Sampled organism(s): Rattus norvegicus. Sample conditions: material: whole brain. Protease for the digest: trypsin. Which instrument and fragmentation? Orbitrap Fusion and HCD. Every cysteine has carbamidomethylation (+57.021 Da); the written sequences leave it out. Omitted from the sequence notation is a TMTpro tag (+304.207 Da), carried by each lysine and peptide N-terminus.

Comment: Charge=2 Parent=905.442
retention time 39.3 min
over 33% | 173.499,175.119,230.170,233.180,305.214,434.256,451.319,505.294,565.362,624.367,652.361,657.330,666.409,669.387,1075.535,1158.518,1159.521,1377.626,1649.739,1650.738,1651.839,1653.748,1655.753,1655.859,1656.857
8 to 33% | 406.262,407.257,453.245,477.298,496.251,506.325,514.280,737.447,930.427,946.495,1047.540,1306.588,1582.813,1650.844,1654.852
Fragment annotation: {"y1 +R": 175.12, "y7": 657.33, "y10 +GSE": 930.43, "y12 +PM": 1158.52, "b1 +E": 434.26, "b2 +A": 505.29, "b3 +F": 652.36, "y5-NH3": 496.25, "a1": 406.26, "a2": 477.30, "a3": 624.37, "intact tag": 305.21}
Candidate sequences:
1. EAFPMGSESGPPSGR (90%)
Bonds covered: 6 of 14
Observed mass: 1808.869 Da